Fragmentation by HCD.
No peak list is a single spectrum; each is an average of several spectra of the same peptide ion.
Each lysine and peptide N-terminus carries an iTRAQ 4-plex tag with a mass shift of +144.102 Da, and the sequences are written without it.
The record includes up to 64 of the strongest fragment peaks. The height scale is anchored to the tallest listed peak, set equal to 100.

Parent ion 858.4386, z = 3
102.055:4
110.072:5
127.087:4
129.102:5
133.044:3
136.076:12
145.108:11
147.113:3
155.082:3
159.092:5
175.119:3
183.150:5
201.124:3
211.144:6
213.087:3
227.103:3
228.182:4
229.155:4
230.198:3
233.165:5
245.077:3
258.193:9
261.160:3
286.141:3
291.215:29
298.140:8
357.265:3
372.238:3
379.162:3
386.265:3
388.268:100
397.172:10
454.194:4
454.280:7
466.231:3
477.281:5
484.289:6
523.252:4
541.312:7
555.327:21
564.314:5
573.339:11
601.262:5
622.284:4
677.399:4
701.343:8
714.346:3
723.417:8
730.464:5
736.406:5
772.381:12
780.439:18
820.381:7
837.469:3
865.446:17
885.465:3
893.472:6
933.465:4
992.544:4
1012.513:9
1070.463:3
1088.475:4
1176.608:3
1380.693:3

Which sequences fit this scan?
{"IPEAPAGPPSDFGLFLSDDDPK": 0.99}

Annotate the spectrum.
102.055 -> imm(E), 127.087 -> int GP-CO, 145.108 -> intact tag, 155.082 -> int GP, 201.124 -> int LS, 213.087 -> int DP, 227.103 -> int PE, 230.198 -> a1, 233.165 -> int LF-CO, 258.193 -> b1, 261.160 -> int LF, 291.215 -> y1, 298.140 -> int PEA, 388.268 -> y2, 397.172 -> int PPSD, 466.231 -> int PEAPA, 484.289 -> b3, 523.252 -> int PEAPAG, 555.327 -> b4, 601.262 -> int PPSDFG, 723.417 -> b6, 780.439 -> b7, 820.381 -> y6, 933.465 -> y7, 1176.608 -> b11, 1380.693 -> b13

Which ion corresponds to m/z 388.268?
The peak at m/z 388.268 is y2: the last 2 residues (PK), charge 1+.

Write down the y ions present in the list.
y1, y2, y6 and y7.